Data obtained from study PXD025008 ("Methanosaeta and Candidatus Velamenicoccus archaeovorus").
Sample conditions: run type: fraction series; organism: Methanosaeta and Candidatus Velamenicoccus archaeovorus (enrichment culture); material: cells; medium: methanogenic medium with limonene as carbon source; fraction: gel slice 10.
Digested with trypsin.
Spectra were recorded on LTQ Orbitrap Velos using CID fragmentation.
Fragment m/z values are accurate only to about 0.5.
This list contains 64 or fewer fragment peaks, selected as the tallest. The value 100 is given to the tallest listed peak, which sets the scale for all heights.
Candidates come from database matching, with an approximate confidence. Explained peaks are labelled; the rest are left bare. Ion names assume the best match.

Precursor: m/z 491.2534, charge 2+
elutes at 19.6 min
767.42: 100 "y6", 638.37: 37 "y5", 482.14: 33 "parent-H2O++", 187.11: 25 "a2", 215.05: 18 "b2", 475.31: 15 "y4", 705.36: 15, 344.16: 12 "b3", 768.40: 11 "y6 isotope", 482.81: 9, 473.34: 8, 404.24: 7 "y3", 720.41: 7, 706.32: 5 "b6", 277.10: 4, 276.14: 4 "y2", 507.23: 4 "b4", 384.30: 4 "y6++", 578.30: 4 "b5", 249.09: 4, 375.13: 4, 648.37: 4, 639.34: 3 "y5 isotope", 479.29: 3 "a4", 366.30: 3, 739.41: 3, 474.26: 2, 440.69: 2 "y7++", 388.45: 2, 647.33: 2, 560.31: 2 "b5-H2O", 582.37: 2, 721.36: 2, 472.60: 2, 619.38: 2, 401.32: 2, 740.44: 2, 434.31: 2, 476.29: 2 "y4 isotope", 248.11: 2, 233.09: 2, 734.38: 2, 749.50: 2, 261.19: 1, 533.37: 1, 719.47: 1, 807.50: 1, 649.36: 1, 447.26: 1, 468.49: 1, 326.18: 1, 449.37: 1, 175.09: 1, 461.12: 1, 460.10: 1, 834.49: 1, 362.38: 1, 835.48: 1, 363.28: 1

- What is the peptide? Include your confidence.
  TLEYAQTR
Reliability: 99%